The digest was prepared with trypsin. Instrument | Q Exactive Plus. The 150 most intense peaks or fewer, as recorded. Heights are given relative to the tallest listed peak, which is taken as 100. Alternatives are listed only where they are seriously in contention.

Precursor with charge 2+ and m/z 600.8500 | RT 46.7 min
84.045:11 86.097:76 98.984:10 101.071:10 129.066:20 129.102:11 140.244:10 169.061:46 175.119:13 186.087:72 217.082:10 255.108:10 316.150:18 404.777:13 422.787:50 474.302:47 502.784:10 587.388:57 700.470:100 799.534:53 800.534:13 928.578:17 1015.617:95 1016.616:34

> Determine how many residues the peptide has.
Residue count: 11.

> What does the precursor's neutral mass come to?
The value is 1199.685 Da, the product of (m/z − 1.00728) and 2.

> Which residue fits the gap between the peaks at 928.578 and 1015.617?
Gap: 87.039 | Match: serine (S) | Residue mass: 87.032

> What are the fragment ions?
immonium E-H2O at 84.045 | immonium L/I at 86.097 | immonium Q at 101.071 | b2-NH3 at 169.061 | y1 at 175.119 | b2 at 186.087 | int. SE at 217.082 | b3-H2O at 255.108 | int. SEV at 316.150 | y4 at 474.302 | y5 at 587.388 | y6 at 700.470 | y7 at 799.534 | y7 13C at 800.534 | y8 at 928.578 | y9 at 1015.617 | y9 13C at 1016.616

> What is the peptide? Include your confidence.
GQSEVILSIVR - 99%

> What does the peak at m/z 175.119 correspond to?
The peak at m/z 175.119 is assigned to y1, which represents the last residue (R), charge 1+.

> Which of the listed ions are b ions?
b2.

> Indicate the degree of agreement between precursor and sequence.
Calculation gives m/z 600.8510, hence an error of -1.6 ppm.

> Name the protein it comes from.
Amyloid-beta A4 precursor protein-binding family A member 3 (apba3.S, A0A1L8HMX8), residues 528 to 538; number of other genes with the same peptide: 1.